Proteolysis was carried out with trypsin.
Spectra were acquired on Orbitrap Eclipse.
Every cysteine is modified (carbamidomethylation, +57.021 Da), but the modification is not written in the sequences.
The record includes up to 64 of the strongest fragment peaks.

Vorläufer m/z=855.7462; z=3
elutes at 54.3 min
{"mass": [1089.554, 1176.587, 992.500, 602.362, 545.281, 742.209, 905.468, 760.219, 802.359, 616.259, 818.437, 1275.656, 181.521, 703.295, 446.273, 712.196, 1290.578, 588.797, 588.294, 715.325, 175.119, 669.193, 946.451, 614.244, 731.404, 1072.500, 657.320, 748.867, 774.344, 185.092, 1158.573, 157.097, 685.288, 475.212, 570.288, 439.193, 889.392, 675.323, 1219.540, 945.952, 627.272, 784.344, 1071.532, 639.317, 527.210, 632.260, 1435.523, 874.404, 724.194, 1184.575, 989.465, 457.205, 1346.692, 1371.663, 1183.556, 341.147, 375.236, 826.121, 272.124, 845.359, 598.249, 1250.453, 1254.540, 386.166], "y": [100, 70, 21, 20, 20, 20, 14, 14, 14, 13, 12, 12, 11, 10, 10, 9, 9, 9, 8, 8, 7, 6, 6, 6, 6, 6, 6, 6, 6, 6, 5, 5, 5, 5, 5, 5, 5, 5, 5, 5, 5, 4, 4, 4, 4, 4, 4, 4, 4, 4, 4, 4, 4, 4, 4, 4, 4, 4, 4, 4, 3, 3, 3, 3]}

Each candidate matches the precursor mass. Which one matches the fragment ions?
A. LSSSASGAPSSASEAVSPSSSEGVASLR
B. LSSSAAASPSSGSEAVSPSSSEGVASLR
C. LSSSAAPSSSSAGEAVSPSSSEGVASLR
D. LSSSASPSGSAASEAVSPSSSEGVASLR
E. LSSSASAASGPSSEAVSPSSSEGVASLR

B
The number of matched b and y ions is 16 for A, 21 for B, 16 for C, 16 for D and 18 for E.

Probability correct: 0.99
Assignments: 157.097 int. GV, 175.119 y1, 185.092 int. SP, 272.124 int. SPS, 375.236 y3, 446.273 y4, 545.281 y11²⁺, 570.288 b7-H2O, 588.294 b7, 588.797 y12²⁺, 602.362 y6, 657.320 b8-H2O, 675.323 b8, 731.404 y7, 818.437 y8, 905.468 y9, 945.952 y20²⁺, 946.451 b11, 989.465 y21²⁺, 992.500 y10, 1071.532 y11-H2O, 1072.500 b13-H2O, 1089.554 y11, 1158.573 y12-H2O, 1176.587 y12, 1219.540 b14, 1275.656 y13, 1290.578 b15, 1346.692 y14
Probable co-eluting peptide: VYGQSGGPGAGGAAGGADDDDYGGHDEL, 3+, precursor 855.68. Ions: 627.272 y6, 874.404 b10, 1250.453 y11, 1435.523 y14